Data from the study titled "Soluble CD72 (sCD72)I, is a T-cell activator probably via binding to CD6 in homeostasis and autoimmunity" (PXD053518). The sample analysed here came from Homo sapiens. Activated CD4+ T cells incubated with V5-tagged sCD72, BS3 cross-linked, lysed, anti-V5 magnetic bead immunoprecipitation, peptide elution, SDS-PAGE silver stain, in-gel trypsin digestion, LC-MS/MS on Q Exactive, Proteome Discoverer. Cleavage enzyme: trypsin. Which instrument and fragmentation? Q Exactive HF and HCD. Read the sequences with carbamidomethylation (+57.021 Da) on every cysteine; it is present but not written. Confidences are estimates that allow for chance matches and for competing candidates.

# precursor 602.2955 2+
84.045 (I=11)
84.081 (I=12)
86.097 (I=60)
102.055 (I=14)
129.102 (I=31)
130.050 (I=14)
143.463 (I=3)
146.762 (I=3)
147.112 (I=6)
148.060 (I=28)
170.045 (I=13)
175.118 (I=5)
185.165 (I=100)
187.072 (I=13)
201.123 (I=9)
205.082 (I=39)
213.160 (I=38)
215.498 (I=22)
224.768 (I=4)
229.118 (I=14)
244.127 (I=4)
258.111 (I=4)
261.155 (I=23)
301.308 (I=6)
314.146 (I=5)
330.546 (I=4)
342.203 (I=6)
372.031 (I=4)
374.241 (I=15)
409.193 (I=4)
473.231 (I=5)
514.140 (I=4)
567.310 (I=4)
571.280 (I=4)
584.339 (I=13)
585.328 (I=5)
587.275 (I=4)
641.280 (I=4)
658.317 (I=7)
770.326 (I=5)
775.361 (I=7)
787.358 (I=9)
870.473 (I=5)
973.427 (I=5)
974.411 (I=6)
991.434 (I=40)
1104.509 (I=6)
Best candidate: VLSEKQNAEGE - 99%
Modifications: none; Error: -1.2 ppm; Explained intensity: 64%; Bonds covered: 6 of 10; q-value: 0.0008; Protein: rRNA-processing protein UTP23 homolog (UTP23, Q9BRU9); Organism: Homo sapiens; Neutral mass: 1202.576 Da
Ion assignments: {"148.060": "y_1 +E", "205.082": "y_2 +G", "775.361": "y_7", "991.434": "y_9 +SE", "1104.509": "y_10 +L", "213.160": "b_2 +VL", "870.473": "b_8", "130.050": "y_1-H2O", "187.072": "y_2-H2O", "973.427": "y_9-H2O", "974.411": "y_9-NH3", "185.165": "a_2", "201.123": "LS internal", "258.111": "AEG internal", "314.146": "QNA internal", "84.045": "imm(E-H2O)", "84.081": "imm(K-NH3)", "86.097": "imm(L/I)", "102.055": "imm(E)"}